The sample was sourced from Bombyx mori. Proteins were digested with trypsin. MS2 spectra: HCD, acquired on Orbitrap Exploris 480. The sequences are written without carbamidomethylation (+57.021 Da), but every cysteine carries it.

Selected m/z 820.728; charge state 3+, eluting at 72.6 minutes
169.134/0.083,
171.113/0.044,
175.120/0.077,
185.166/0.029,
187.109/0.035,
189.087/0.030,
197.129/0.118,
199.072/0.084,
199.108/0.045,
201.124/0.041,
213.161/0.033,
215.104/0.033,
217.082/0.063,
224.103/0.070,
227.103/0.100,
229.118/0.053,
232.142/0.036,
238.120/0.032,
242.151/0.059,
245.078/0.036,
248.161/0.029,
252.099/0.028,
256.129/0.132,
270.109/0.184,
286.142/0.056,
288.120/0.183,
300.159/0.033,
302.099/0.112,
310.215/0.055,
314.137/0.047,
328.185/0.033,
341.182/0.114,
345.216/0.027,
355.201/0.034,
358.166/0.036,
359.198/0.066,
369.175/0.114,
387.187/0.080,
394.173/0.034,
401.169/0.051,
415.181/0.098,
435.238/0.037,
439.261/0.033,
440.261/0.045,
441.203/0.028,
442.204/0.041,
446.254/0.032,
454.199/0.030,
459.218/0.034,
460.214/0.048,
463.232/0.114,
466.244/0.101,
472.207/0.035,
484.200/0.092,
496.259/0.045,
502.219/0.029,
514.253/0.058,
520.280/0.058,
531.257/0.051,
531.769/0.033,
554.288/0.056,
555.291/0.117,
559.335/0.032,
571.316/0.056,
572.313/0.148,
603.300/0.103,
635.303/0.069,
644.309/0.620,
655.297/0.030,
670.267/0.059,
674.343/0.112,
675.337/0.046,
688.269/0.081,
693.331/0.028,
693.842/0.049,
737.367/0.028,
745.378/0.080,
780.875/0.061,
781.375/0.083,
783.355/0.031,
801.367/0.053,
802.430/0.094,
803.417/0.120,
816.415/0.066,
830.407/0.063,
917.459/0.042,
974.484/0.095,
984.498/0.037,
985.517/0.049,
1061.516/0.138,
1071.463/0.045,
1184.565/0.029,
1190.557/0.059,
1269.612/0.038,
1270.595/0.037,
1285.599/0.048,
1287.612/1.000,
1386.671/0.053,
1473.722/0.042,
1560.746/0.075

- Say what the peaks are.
  175.120  y1
466.244  y4
603.300  y5
674.343  y6
745.378  y7
816.415  y8
917.459  y9
974.484  y10
1061.516  y11
531.257  y11(2+)
1190.557  y12
1287.612  y13
644.309  y13(2+)
1386.671  y14
693.842  y14(2+)
1473.722  y15
737.367  y15(2+)
1560.746  y16
780.875  y16(2+)
830.407  y17(2+)
217.082  b2
288.120  b3
387.187  b4
502.219  b5
688.269  b7
801.367  b8
1269.612  y13-H2O
635.303  y13-H2O(2+)
199.072  b2-H2O
270.109  b3-H2O
369.175  b4-H2O
484.200  b5-H2O
670.267  b7-H2O
783.355  b8-H2O
189.087  a2
169.134  int VP-CO
171.113  int AV
185.166  int IV-CO
187.109  int VS
197.129  int VP
199.108  int PE-CO
201.124  int DI-CO
213.161  int IV
215.104  int VD
227.103  int PE
229.118  int DI
286.142  int AVD
300.159  int ADI
302.099  int DAD
314.137  int PES
328.185  int DIV
401.169  int VDAD
415.181  int DADI
472.207  int PESGT
781.375  y16(2+) isotope

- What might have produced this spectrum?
  #1 ESAVDADIVSSVPESGTAAAHGYAR: 0.99

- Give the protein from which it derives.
  Amidophosphoribosyltransferase (A0A8R2R3B9), residues 377 to 401; the same sequence is also encoded elsewhere (other genes: 2).

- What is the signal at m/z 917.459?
  m/z 917.459 = y9; the last 9 residues (TAAAHGYAR), charge 1+.

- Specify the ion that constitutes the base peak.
  m/z 1287.612 is assigned as y13, that is, the last 13 residues (PESGTAAAHGYAR), charge 1+.

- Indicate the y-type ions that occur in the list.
  y1, y4, y5, y6, y7, y8, y9, y10, y11, y12, y13, y14, y15, y16 and y17.